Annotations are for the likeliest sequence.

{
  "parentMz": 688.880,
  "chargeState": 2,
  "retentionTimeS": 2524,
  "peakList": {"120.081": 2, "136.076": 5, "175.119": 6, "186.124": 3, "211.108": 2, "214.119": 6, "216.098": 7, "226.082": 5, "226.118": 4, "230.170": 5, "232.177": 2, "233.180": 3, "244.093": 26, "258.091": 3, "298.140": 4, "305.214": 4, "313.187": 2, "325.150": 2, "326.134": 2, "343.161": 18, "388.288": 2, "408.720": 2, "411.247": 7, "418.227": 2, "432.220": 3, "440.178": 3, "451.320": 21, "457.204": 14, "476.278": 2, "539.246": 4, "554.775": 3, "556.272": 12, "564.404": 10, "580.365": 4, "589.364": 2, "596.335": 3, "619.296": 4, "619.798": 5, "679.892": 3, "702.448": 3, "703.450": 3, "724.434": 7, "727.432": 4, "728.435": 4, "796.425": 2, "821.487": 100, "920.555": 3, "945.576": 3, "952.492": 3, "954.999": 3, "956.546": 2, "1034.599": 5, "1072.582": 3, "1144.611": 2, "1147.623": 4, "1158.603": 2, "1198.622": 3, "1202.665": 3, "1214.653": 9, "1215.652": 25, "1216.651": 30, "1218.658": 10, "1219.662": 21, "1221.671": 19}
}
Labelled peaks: y1 +K(+304.21) = 451.320, y2 +L = 564.404, y3 +C(+57.02) = 724.434, y4 +P = 821.487, y4²⁺ = 411.247, y5 +V = 920.555, y6 +N = 1034.599, b2 +NE = 244.093, b3 +V = 343.161, b4 +N = 457.204, b5 +V = 556.272, b2-H2O = 226.082, b3-H2O = 325.150, b3-NH3 = 326.134, b4-NH3 = 440.178, b5-NH3 = 539.246, a2 = 216.098, internal-VN-CO = 186.124, internal-VN = 214.119, internal-PC(+57.02) = 258.091, internal-VNV = 313.187, tag ion = 305.214
Best match: NEVNVPC(+57.02)LK(+304.21)
Match confidence: firm, 99%
Modifications: carbamidomethylation on C7 and a TMTpro tag on K9; Formula: C53[13C]7H102N14[15N]2O18S; Calculated monoisotopic mass: 1375.7454 Da; Intensity explained: 54%; Backbone bonds with an ion: 7 of 8; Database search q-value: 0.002; Source protein: FRY like transcription coactivator (Fryl, F8VQ05); Precursor neutral mass: 1375.745 Da; Order taken from the database: N1-E2

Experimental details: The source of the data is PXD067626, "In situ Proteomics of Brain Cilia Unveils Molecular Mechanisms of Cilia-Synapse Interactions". The sample was taken from Mus musculus. The sample: extract: streptavidin-enriched biotinylated proteins; fraction: fraction 4. The enzyme used for digestion was trypsin. The data were collected using HCD fragmentation.